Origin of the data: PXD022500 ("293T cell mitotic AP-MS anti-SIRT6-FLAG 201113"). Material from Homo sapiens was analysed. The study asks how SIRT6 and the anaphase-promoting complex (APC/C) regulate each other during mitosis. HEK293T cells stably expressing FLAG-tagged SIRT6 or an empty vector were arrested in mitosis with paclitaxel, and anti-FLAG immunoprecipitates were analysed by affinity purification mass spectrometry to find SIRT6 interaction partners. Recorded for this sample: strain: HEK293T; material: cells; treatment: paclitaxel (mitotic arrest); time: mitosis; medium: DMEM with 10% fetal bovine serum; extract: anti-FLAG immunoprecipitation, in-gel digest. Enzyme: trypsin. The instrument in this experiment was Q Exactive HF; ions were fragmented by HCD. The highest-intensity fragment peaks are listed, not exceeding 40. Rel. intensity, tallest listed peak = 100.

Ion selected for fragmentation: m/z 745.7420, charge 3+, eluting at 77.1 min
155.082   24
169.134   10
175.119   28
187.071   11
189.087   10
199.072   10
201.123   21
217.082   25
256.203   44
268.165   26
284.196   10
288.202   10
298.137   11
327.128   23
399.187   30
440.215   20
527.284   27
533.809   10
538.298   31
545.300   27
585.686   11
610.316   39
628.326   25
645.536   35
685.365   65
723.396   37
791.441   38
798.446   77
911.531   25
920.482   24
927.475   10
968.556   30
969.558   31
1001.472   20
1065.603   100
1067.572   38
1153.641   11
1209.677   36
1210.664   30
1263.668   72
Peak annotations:
mz,ion
175.119,y1 +R
288.202,y2 +L
538.298,y4 +YS
685.365,y5 +F
911.531,y7 +LL
968.556,y8 +G
1065.603,y9 +P
1209.677,y11 +GS
284.196,b2 +[Carbamidomethyl]-LL
527.284,b4 +NE
628.326,b5 +T
798.446,b7 +LG
927.475,b8 +E
610.316,b5-H2O
723.396,b6-H2O
256.203,a2
155.082,PG internal
187.071,GE internal
201.123,SL internal
268.165,PGL internal
969.558,y8 isotope
Peptide: [Carbamidomethyl]-LLNETLGEVGSPGLLFYSLR
Assignment confidence: likely, 70%
Measured neutral mass: 2234.204 Da